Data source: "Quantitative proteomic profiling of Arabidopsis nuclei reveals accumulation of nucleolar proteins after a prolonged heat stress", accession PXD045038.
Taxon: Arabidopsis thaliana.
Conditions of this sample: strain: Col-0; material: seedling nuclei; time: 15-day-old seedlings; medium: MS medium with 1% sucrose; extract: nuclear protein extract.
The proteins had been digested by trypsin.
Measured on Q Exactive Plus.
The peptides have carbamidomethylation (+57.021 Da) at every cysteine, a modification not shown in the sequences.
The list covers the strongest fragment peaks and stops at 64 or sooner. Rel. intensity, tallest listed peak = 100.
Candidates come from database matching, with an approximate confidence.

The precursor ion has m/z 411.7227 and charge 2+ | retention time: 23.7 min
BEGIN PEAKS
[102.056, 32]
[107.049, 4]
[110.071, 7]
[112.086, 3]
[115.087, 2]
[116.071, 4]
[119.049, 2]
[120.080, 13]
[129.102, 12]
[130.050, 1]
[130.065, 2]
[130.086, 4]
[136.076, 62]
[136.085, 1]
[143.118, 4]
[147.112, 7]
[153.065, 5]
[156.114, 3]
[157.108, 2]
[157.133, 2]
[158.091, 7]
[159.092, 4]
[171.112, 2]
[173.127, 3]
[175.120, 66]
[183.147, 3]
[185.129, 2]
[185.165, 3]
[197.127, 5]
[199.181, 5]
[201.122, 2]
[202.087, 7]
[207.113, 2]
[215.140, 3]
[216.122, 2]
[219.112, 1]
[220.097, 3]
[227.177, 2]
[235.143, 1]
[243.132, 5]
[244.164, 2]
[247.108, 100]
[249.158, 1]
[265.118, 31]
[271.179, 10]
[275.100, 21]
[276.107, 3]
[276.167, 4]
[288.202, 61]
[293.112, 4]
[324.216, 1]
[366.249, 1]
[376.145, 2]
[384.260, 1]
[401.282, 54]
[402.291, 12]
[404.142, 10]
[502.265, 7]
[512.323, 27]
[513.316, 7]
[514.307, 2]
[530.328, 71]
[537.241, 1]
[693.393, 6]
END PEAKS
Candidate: (+42.01)-SYKPSAK (prob. 70%)
Matched peaks:
mz,ion
147.11,y1 +K
530.33,y5
693.39,y6 +Y
130.05,b1 +(+42.01)-S
293.11,b2 +Y
129.10,y1-H2O
130.09,y1-NH3
201.12,y2-NH3
512.32,y5-H2O
275.10,b2-H2O
102.06,a1
265.12,a2
136.08,imm(Y)